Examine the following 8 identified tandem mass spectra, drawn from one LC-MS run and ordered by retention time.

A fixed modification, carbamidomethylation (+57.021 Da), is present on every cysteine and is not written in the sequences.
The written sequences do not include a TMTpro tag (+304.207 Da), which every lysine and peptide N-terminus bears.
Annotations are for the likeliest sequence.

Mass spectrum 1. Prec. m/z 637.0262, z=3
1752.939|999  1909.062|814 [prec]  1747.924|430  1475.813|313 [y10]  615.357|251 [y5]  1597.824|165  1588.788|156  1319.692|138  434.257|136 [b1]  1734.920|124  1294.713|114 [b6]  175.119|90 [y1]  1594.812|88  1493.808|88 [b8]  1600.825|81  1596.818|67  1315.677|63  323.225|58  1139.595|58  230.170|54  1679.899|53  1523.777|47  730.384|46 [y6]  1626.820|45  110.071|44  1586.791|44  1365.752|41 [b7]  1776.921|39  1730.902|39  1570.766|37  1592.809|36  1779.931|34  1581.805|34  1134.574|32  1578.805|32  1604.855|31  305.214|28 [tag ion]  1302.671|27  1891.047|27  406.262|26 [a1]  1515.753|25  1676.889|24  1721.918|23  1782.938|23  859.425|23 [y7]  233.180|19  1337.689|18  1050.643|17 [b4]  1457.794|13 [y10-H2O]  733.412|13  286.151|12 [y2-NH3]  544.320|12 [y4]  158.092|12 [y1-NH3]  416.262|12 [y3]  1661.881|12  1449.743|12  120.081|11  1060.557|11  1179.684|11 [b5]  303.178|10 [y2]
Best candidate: EPSKEDAQLQR 0.99

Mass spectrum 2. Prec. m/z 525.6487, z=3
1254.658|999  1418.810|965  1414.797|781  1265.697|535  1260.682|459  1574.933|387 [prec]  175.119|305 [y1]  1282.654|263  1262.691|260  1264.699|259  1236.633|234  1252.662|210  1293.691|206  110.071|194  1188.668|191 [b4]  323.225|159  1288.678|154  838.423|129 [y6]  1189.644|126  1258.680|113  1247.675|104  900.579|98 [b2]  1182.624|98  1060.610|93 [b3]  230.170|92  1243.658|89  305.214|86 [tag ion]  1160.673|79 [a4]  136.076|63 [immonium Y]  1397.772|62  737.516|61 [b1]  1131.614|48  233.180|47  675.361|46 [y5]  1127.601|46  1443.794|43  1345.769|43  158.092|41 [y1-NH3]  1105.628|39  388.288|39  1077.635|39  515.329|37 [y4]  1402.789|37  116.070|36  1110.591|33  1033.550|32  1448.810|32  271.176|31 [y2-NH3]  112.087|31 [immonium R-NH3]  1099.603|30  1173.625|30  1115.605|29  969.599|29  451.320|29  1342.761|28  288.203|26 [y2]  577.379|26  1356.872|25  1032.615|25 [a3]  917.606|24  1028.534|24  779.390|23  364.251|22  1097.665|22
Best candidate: KYCQVIR 0.90

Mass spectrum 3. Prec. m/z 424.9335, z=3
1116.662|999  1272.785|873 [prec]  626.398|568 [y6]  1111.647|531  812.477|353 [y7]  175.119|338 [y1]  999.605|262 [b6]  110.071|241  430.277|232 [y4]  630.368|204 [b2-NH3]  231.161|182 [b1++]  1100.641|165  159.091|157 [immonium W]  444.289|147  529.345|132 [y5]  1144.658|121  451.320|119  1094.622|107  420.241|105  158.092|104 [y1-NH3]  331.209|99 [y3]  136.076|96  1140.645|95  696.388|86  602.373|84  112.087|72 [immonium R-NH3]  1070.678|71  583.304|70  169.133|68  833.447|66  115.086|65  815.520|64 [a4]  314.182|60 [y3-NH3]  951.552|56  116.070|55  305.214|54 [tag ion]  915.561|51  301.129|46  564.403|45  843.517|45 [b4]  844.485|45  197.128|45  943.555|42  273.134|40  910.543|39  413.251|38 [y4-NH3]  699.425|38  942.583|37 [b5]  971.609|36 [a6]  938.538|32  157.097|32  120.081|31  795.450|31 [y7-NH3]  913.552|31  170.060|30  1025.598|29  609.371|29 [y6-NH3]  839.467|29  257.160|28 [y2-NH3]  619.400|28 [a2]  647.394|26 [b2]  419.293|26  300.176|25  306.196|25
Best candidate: RWPVVGVR 0.99

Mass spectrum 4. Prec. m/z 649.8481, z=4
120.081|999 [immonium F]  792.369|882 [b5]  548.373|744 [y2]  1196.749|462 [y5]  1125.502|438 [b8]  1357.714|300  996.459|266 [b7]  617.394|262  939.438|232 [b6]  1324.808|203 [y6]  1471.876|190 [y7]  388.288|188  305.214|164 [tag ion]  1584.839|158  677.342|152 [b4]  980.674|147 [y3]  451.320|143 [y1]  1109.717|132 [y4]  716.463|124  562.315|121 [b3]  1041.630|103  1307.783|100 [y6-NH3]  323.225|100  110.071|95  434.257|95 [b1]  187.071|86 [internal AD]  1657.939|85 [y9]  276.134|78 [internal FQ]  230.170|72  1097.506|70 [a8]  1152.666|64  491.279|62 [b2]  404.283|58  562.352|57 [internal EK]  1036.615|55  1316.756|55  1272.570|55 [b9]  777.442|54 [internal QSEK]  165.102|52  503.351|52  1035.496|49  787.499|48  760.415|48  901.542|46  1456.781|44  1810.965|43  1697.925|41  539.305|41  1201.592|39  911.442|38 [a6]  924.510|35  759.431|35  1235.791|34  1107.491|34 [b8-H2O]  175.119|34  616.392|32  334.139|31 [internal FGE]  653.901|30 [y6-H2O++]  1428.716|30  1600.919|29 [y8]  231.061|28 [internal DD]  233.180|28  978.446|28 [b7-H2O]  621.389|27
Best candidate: EGADDFGEFQSEKPK 0.99

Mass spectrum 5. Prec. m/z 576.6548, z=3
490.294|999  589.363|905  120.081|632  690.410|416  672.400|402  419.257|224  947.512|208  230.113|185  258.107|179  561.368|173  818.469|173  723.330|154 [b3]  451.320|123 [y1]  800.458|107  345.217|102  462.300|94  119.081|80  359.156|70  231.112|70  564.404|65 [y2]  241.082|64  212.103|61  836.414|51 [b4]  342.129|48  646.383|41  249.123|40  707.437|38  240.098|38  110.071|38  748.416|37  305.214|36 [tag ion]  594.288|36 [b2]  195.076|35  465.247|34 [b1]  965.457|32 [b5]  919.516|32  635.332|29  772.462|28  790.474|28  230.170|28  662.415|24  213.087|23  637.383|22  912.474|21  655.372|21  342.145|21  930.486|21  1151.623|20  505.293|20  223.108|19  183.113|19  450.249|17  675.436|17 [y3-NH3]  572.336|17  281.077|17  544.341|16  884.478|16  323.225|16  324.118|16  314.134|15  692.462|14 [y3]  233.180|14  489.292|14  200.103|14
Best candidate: CEELEAQLK 0.90

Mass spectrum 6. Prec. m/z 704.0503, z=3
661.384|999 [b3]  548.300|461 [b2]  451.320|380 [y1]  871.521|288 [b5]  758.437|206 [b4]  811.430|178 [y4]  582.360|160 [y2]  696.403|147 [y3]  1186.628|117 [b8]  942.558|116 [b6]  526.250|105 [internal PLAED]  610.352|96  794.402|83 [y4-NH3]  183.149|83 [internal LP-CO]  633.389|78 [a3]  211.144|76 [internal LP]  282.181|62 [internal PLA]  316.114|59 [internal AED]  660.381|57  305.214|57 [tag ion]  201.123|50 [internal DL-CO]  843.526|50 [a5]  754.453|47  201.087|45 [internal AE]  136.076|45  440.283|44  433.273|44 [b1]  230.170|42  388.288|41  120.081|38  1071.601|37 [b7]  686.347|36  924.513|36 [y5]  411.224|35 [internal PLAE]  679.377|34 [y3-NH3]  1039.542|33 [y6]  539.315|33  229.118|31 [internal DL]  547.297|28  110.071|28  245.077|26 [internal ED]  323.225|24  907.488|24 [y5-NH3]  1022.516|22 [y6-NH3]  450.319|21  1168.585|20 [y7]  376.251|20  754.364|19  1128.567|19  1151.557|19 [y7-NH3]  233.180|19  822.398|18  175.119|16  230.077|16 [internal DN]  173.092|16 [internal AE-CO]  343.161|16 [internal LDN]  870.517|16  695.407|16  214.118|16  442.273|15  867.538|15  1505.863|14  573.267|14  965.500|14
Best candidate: QDLPLAEDLDNMK 0.99

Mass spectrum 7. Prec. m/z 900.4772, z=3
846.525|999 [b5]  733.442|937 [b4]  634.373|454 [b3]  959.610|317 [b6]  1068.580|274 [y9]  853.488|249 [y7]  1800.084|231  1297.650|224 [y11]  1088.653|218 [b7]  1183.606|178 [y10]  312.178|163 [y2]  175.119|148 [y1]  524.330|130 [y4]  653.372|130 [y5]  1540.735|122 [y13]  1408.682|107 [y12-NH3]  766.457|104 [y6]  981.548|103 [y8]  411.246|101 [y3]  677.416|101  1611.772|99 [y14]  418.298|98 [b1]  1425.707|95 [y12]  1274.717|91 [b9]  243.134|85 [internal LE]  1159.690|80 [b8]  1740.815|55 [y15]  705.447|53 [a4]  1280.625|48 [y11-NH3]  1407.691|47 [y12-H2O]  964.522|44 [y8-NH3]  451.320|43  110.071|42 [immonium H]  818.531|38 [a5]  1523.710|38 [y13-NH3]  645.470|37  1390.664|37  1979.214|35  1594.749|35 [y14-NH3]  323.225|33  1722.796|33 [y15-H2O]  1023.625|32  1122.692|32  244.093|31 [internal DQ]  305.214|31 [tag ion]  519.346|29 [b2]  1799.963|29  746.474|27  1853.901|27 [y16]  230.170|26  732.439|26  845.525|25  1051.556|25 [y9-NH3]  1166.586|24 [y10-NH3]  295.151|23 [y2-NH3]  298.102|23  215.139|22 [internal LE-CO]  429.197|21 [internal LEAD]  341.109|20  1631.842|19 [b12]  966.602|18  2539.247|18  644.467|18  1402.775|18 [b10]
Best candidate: LTDVILEADQNDSQSLELVHR 0.99

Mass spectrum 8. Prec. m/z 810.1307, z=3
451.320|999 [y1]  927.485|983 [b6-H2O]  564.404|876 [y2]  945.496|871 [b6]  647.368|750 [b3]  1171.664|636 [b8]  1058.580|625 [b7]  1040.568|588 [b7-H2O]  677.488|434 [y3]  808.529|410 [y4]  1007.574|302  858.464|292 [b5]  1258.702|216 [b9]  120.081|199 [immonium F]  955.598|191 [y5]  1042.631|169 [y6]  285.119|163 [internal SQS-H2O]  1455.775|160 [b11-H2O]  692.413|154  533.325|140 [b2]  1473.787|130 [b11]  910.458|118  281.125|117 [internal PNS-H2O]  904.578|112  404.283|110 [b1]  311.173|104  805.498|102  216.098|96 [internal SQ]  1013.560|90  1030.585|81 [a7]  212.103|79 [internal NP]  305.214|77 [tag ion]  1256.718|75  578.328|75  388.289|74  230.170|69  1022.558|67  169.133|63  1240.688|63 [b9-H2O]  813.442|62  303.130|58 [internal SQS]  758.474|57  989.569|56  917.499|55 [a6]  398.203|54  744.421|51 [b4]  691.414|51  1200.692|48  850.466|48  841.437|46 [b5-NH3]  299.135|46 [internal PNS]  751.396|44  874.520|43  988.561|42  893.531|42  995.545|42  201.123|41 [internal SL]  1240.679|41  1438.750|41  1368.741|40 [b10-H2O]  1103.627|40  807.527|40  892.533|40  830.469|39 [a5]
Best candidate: VENPNSLISQSFMLLK 0.99

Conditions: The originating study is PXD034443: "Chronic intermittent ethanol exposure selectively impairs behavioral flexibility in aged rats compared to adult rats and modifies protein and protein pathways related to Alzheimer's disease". Species of origin: Rattus norvegicus. Experimental condition: material: hippocampus; time: young adult (8 weeks old at start); tmt mix: ethanol gavage and water gavage rats; fraction: 17. Digestion: trypsin. Spectra were acquired on Q Exactive HF.